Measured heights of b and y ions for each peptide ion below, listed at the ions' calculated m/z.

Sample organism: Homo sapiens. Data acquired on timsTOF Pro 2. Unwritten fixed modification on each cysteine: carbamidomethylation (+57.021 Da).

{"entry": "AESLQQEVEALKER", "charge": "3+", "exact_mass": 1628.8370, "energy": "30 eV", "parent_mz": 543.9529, "mass": [201.09, 288.12, 373.21, 401.20, 422.75, 432.26, 487.27, 529.26, 545.34, 615.33, 616.38, 657.32, 671.87, 715.39, 745.42, 779.91, 844.49, 885.43, 973.53, 1101.59, 1229.65], "ab": [29, 35, 42, 20, 26, 41, 22, 29, 13, 57, 29, 9, 30, 100, 21, 34, 9, 12, 28, 24, 10], "label": ["b2", "b3", "y6++", "b4", "y7++", "y3", "y8++", "b5", "y4", "y10++", "y5", "b6", "y11++", "y12++", "y6", "y13++", "y7", "b8", "y8", "y9", "y10"]}

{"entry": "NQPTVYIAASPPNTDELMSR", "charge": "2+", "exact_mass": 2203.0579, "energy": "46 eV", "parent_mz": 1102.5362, "mass": [703.34, 750.35, 887.46, 1045.53, 1159.54, 1317.61], "ab": [100, 96, 70, 96, 81, 94], "label": ["b6", "y6", "b8", "b10", "y10", "y12"]}

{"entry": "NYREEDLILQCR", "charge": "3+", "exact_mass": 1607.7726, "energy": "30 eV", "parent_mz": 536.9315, "mass": [335.15, 463.21, 563.26, 576.29, 666.34, 689.38, 692.30, 802.46, 807.33, 920.41, 1033.49], "ab": [2, 91, 14, 100, 41, 28, 23, 17, 48, 18, 20], "label": ["y2", "y3", "b4", "y4", "y10++", "y5", "b5", "y6", "b6", "b7", "b8"]}

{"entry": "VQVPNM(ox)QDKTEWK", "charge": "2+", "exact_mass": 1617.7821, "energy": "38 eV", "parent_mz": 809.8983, "mass": [228.13, 327.20, 333.19, 462.23, 563.28, 691.38, 806.40, 813.39, 928.42, 1157.56, 1292.59], "ab": [100, 68, 60, 48, 65, 57, 35, 70, 24, 45, 29], "label": ["b2", "b3", "y2", "y3", "y4", "y5", "y6", "b7", "b8", "b10", "y10"]}

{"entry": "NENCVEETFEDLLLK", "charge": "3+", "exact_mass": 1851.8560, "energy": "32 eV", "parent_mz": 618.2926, "mass": [358.14, 518.17, 601.39, 617.23, 730.43, 746.28, 875.32, 877.50, 976.37], "ab": [43, 73, 35, 49, 100, 50, 25, 59, 43], "label": ["b3", "b4", "y5", "b5", "y6", "b6", "b7", "y7", "b8"]}

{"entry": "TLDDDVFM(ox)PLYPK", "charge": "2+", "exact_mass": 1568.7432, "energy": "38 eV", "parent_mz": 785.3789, "mass": [215.14, 244.17, 330.17, 407.23, 445.19, 560.22, 617.37, 659.29, 911.47, 1010.54, 1050.44, 1125.56, 1163.53, 1240.59, 1355.62], "ab": [76, 100, 92, 64, 64, 70, 83, 31, 48, 38, 44, 56, 23, 31, 37], "label": ["b2", "y2", "b3", "y3", "b4", "b5", "y5", "b6", "y7", "y8", "b9", "y9", "b10", "y10", "y11"]}

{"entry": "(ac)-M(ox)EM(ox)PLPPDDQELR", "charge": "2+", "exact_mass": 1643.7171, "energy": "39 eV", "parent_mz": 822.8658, "mass": [288.20, 319.10, 417.25, 466.13, 545.30, 563.18, 660.33, 676.27, 773.32, 775.36, 872.41, 969.46, 1082.55, 1179.60, 1326.64], "ab": [9, 76, 18, 100, 26, 21, 9, 60, 13, 10, 20, 73, 15, 16, 11], "label": ["y2", "b2", "y3", "b3", "y4", "b4", "y5", "b5", "b6", "y6", "y7", "y8", "y9", "y10", "y11"]}

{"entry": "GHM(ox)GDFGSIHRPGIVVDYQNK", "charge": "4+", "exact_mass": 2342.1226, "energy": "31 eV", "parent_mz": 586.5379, "mass": [342.12, 359.63, 389.21, 514.17, 552.28, 644.85, 661.24, 667.30, 683.31, 713.38, 718.26, 739.85, 766.37, 789.39, 805.29, 865.44], "ab": [47, 51, 49, 41, 32, 56, 40, 37, 35, 34, 40, 53, 100, 44, 38, 39], "label": ["b3", "b7++", "y3", "b5", "y4", "y11++", "b6", "y5", "b13++", "y12++", "b7", "b14++", "y6", "b15++", "b8", "y7"]}

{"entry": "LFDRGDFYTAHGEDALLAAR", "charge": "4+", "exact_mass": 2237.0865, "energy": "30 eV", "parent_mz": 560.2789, "mass": [272.18, 430.28, 543.36, 612.82, 614.40, 704.34, 812.85, 848.37, 851.40, 858.47, 915.49, 1186.55], "ab": [100, 64, 45, 58, 16, 34, 45, 12, 54, 28, 45, 47], "label": ["y5++", "y4", "y5", "y12++", "y6", "b6", "b14++", "b15++", "b7", "y8", "y9", "b10"]}

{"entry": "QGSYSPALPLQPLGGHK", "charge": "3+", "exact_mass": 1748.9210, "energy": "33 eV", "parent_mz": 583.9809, "mass": [398.21, 436.18, 473.78, 511.30, 523.21, 530.32, 608.35, 614.36, 657.88, 691.30, 736.41, 804.39, 849.49, 946.55, 1142.58], "ab": [20, 23, 30, 34, 33, 26, 100, 46, 31, 48, 20, 29, 19, 40, 16], "label": ["y4", "b4", "y9++", "y5", "b5", "y10++", "y6", "y12++", "y13++", "b7", "y7", "b8", "y8", "y9", "b11"]}

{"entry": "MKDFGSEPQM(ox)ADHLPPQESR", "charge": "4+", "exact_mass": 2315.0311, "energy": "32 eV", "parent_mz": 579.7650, "mass": [262.15, 308.66, 357.18, 375.17, 391.19, 519.25, 579.26, 616.30, 648.80, 666.29, 713.36, 761.36, 795.33, 826.44, 892.39], "ab": [20, 39, 46, 32, 24, 38, 62, 25, 45, 34, 100, 32, 20, 37, 28], "label": ["y2", "y5++", "y6++", "b3", "y3", "y4", "b5", "y5", "y11++", "b6", "y6", "y13++", "b7", "y7", "b8"]}

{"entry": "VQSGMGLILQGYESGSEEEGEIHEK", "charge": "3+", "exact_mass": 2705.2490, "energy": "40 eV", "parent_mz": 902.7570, "mass": [503.23, 673.33, 786.42, 840.36, 960.93, 1017.47, 1027.56, 1074.01, 1196.55], "ab": [37, 42, 63, 52, 49, 35, 61, 36, 100], "label": ["b5", "b7", "b8", "y15++", "y17++", "y18++", "b10", "y19++", "y22++"]}

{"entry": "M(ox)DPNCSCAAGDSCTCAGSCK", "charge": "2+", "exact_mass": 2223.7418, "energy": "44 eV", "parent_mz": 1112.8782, "mass": [263.07, 474.17, 634.20, 783.31, 1023.33, 1030.38, 1195.38], "ab": [100, 98, 74, 19, 82, 86, 68], "label": ["b2", "b4", "b5", "y7", "b9", "y9", "b11"]}

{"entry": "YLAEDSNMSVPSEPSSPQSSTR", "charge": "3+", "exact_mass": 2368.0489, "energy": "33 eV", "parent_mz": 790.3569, "mass": [277.15, 338.17, 348.19, 473.73, 578.29, 581.77, 592.26, 630.30, 675.34, 679.29, 723.35, 762.37, 793.34, 849.41, 924.38, 946.46, 1011.41, 1075.50, 1110.48, 1162.53, 1259.59, 1358.65, 1423.60], "ab": [33, 29, 36, 64, 19, 32, 26, 100, 20, 18, 31, 19, 21, 16, 36, 58, 12, 20, 18, 23, 14, 8, 22], "label": ["b2", "y6++", "b3", "y9++", "y5", "y11++", "b5", "y12++", "y6", "b6", "y14++", "y7", "b7", "y8", "b8", "y9", "b9", "y10", "b10", "y11", "y12", "y13", "b13"]}